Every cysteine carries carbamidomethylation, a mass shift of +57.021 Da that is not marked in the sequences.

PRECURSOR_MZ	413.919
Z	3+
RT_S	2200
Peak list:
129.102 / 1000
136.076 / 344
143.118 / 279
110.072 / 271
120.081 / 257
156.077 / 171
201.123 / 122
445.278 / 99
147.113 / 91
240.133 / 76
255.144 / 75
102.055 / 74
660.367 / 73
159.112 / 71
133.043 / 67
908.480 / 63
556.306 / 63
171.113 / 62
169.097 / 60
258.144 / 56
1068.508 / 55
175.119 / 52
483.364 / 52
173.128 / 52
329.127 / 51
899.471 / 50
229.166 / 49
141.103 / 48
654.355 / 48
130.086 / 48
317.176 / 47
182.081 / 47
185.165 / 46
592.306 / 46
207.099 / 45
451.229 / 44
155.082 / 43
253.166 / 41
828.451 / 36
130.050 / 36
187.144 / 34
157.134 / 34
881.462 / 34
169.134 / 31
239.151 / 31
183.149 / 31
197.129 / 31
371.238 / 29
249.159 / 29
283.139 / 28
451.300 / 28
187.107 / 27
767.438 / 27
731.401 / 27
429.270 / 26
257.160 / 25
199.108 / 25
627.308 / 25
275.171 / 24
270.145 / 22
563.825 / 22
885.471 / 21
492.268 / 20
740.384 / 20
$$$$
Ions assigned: y1 +K = 147.113, y2 +Q = 275.171, y4 +GL = 445.278, y6 +SQ = 660.367, y7 +A = 731.401, y8 +P = 828.451, y9 +G = 885.471, y11²⁺ +KI = 563.825, y1-H2O = 129.102, y1-NH3 = 130.086, y2-H2O = 257.160, y2-NH3 = 258.144, y5-NH3 = 556.306, b3-H2O²⁺ = 169.134
Suggested sequence: LKIGPASQGLQK 90%
Mods: none | Chemical formula: C55H98N16O16 | Theoretical neutral mass: 1238.7347 Da | Explained intensity: 33% | From protein: Carbonic anhydrase 2 (Ca2, P00920) | Protein's organism: Mus musculus | Order taken from the database: K2-I3, S7-Q8, G9-L10

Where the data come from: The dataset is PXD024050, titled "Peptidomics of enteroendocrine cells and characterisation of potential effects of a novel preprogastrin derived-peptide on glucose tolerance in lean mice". This one is from Mus musculus. No enzymatic digestion preceded the measurement of these peptides. These spectra were measured on Q Exactive.